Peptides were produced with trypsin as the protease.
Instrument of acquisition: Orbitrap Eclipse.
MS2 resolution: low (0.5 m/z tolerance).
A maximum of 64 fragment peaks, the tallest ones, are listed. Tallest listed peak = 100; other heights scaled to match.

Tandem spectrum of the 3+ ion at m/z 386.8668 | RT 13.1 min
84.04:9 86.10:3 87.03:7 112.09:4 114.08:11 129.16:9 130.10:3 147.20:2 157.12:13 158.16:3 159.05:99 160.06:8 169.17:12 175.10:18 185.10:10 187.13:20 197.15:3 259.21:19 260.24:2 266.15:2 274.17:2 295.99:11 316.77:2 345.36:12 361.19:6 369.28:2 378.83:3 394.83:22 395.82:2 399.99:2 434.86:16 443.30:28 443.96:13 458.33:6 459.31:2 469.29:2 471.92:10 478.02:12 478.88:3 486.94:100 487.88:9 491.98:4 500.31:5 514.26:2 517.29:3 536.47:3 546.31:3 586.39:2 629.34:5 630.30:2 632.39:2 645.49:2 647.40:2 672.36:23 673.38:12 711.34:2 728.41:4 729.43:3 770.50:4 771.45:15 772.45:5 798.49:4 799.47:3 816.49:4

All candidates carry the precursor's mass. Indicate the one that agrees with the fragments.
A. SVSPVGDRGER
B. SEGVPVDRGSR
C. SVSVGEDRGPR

It is A, SVSPVGDRGER. Matching b and y ions: 15 for A, 8 for B and 8 for C.

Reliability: confident
Matched peaks:
157.12: y1-H2O
159.05: a2
169.17: b2-H2O
175.10: y1
187.13: b2
259.21: y4²⁺
274.17: b3
295.99: y8³⁺
316.77: y5²⁺
345.36: y6²⁺
361.19: y3
394.83: y7²⁺
443.30: y8²⁺
486.94: y9²⁺
517.29: y4
536.47: y10²⁺
632.39: y5
798.49: b8